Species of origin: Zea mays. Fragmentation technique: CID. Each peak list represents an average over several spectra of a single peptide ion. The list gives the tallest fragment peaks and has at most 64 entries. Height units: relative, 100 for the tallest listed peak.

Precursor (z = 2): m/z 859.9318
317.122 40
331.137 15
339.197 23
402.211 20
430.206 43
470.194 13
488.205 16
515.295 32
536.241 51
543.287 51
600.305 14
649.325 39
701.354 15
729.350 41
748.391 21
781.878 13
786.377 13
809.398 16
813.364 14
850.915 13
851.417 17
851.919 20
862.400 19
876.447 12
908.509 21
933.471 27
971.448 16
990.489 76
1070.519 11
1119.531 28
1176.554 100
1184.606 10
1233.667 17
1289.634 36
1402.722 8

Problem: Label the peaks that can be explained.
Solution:
mz,ion
536.241,y4
649.325,y5 +I
748.391,y6 +V
876.447,y7 +Q
933.471,y8 +G
990.489,y9 +G
1119.531,y10 +E
1176.554,y11 +G
1289.634,y12 +L
1402.722,y13 +I
781.878,y14++ +C[Carbamidomethyl]
317.122,b3 +VGC[Carbamidomethyl]
430.206,b4 +I
543.287,b5 +L
600.305,b6 +G
729.350,b7 +E
786.377,b8 +G
971.448,b10 +GQ
1070.519,b11 +V
402.211,a4
515.295,a5
701.354,a7
850.915,precursor-H2O++
851.417,precursor-NH3++
331.137,internal GC[Carbamidomethyl]I
851.919,precursor-NH3++ isotope

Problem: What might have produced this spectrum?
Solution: VGC[Carbamidomethyl]ILGEGGQVITEMR
Est. probability: 99%

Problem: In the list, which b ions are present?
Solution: b3, b4, b5, b6, b7, b8, b10 and b11.